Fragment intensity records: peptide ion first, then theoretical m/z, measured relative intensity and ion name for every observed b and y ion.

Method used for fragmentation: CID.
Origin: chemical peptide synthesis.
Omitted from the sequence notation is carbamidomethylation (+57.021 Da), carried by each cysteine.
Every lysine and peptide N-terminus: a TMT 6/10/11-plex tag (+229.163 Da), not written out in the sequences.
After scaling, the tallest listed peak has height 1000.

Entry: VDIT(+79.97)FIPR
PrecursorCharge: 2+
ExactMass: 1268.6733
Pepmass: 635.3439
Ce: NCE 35
MZ: [272.172,329.239,385.256,444.266,532.324,557.350,713.338,826.422,941.449,998.516,1095.569]
abundance: [150,140,30,60,740,1000,50,10,30,200,30]
label: ["y2","b1","y3","b2","y4","b3","y5","y6","y7","b6","b7"]

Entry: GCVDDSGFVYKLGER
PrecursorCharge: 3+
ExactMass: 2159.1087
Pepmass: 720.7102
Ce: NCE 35
MZ: [361.183,416.266,447.222,474.267,497.798,546.291,547.332,620.866,649.377,661.318,692.893,750.406,776.345,807.920,831.525,843.932,857.454,863.377,900.474,920.398,928.984,937.469,993.506,994.588,1067.467,1093.657,1166.535,1329.598,1384.779]
abundance: [20,20,50,50,60,40,50,50,50,330,1000,530,580,30,30,200,40,20,120,110,80,30,380,400,70,30,40,10,20]
label: ["y3","y5²⁺","b2","y4","y6²⁺","b3","y7²⁺","y8²⁺","y9²⁺","b4","y10²⁺","y11²⁺","b5","y12²⁺","y5","b11²⁺","y13²⁺","b6","b12²⁺","b7","b13²⁺","y14²⁺","b14²⁺","y6","b8","y7","b9","b10","y10"]

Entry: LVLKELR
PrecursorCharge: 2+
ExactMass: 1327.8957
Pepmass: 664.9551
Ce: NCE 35
MZ: [288.203,343.254,417.246,442.323,444.297,456.836,493.832,521.357,555.407,577.899,774.503,887.588,912.665,986.656,1041.707,1154.791]
abundance: [670,290,50,210,30,80,40,350,130,490,140,300,160,420,1000,320]
label: ["y2","b1","y3","b2","y5²⁺","b4²⁺","y6²⁺","b5²⁺","b3","b6²⁺","y4","y5","b4","y6","b5","b6"]

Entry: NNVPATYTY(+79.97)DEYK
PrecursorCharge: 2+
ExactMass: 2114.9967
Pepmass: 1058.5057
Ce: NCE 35
MZ: [344.213,376.276,458.256,539.339,557.324,564.247,645.778,654.377,668.382,696.302,725.414,731.821,780.347,783.409,826.462,829.881,886.903,989.525,1026.438,1090.573,1127.486,1290.549,1333.603,1391.597,1448.630,1462.634,1559.687,1577.672,1658.755,1740.736,1772.798]
abundance: [90,190,290,140,550,150,20,40,300,30,110,10,30,80,100,60,110,50,1000,10,90,90,20,90,120,130,480,50,40,40,30]
label: ["b1","y1","b2","y2","b3","y6²⁺","y7²⁺","b4","y3","y8²⁺","b5","y9²⁺","y10²⁺","y4","b6","y11²⁺","y12²⁺","b7","y5","b8","y6","y7","b9","y8","b10","y9","y10","b11","y11","b12","y12"]

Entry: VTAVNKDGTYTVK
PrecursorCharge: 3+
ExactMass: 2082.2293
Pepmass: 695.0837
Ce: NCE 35
MZ: [329.239,376.276,430.286,475.344,501.323,536.350,576.392,593.863,600.392,685.408,714.435,739.455,742.430,754.430,791.964,804.953,827.482,840.503,878.006,897.524,1012.551,1186.720]
abundance: [120,180,60,80,80,110,120,1000,90,30,30,120,150,80,80,70,70,60,350,530,70,30]
label: ["b1","y1","b2","y2","b3","b6²⁺","y3","b7²⁺","b4","y8²⁺","b5","y4","y9²⁺","b10²⁺","y10²⁺","b11²⁺","y11²⁺","y5","y12²⁺","y6","y7","b7"]

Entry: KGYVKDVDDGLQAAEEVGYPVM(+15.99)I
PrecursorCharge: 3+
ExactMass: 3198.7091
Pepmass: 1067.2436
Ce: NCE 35
MZ: [475.258,638.322,689.937,695.343,794.412,796.984,854.498,939.551,1003.580,1039.099,1074.617,1139.138,1203.660,1253.194,1281.705,1363.236,1378.866,1461.297,1592.962,1707.988]
abundance: [120,20,50,10,10,80,100,30,60,30,10,80,150,300,200,1000,20,80,10,30]
label: ["y4","y5","b6²⁺","y6","y7","b8²⁺","b9²⁺","b11²⁺","b12²⁺","b13²⁺","b14²⁺","b15²⁺","b16²⁺","b17²⁺","b18²⁺","b19²⁺","b6","b21²⁺","b8","b9"]